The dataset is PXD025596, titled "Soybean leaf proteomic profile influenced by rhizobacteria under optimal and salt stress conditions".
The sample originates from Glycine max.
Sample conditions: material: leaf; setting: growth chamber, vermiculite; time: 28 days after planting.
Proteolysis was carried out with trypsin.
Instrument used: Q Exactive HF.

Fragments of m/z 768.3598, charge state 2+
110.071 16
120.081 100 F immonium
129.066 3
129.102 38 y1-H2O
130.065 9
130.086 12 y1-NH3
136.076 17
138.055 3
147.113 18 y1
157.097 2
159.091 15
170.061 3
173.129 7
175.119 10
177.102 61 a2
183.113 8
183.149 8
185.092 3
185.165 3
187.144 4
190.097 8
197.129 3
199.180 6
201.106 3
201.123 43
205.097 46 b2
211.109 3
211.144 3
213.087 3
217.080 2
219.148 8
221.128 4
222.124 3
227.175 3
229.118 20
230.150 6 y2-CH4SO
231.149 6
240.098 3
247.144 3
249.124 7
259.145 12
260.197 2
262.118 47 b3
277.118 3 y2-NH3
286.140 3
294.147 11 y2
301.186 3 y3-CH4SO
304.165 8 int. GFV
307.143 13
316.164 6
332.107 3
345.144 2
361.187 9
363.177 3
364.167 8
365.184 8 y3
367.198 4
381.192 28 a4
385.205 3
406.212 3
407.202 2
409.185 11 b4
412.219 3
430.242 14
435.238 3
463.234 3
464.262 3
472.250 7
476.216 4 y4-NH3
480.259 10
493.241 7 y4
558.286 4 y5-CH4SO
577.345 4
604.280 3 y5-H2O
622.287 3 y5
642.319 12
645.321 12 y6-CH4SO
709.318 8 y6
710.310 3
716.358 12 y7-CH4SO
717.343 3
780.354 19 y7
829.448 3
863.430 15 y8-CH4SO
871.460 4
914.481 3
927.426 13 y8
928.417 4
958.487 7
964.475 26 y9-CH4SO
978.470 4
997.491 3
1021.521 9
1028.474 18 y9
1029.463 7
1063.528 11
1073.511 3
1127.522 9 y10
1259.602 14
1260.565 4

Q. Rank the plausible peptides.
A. GFGFVTFASEQAM(+15.99)K
Certainty: strong
Runners-up: GFGFVTFASEQSMK - very weak
The evidence is split between these peptides.

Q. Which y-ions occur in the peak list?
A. y1, y2, y3, y4, y5, y6, y7, y8, y9 and y10.

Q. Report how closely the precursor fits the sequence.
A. Error -4.9 ppm vs. calculated m/z 768.3636.